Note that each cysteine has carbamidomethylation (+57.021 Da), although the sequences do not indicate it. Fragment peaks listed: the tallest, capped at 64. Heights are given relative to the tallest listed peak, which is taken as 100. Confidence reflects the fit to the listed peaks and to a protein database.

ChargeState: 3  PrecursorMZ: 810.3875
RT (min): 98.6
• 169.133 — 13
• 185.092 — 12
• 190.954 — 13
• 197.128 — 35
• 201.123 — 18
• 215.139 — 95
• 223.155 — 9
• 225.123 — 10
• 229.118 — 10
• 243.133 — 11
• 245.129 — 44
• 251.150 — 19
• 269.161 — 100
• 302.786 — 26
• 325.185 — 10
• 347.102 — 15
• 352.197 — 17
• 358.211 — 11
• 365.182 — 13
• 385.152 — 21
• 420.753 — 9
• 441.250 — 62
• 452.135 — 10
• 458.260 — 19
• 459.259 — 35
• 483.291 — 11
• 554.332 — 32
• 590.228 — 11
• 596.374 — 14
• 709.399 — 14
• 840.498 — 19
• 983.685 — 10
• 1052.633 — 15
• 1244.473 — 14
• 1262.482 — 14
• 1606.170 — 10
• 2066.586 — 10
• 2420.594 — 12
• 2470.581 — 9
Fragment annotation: 269.16 (y2) | 483.29 (y4) | 596.37 (y5) | 840.50 (y7) | 420.75 (y7^2) | 243.13 (b2) | 1262.48 (b11) | 251.15 (y2-H2O) | 225.12 (b2-H2O) | 385.15 (b3-H2O) | 1244.47 (b11-H2O) | 215.14 (a2) | 347.10 (int(CAD)) | 352.20 (int(TIH)) | 358.21 (int(PFI)) | 459.26 (int(PFIT)) | 709.40 (int(PFITIH))
Interpretation: EICADDKEGEDVEVPFITIHL
Certainty: good, 90%
Other candidates: n/a
PTMs: only the fixed ones
Calculated monoisotopic mass: 2428.1468 Da
Error: -2.5 ppm
Matched intensity: 52%
Protein's organism: Saccharomyces cerevisiae
Measured neutral mass: 2428.141 Da
Peptide ends: one end was not made by the enzyme
Residues whose order the peaks leave open: E1-I2, C3-D11, V12-V14, P15-F16, T18-I19, H20-L21

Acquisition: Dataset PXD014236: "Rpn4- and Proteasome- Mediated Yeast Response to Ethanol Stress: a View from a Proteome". The sample comes from Saccharomyces cerevisiae. Recorded for this sample: medium: YPD. Digest: trypsin. Tandem mass spectra were obtained on Q Exactive HF.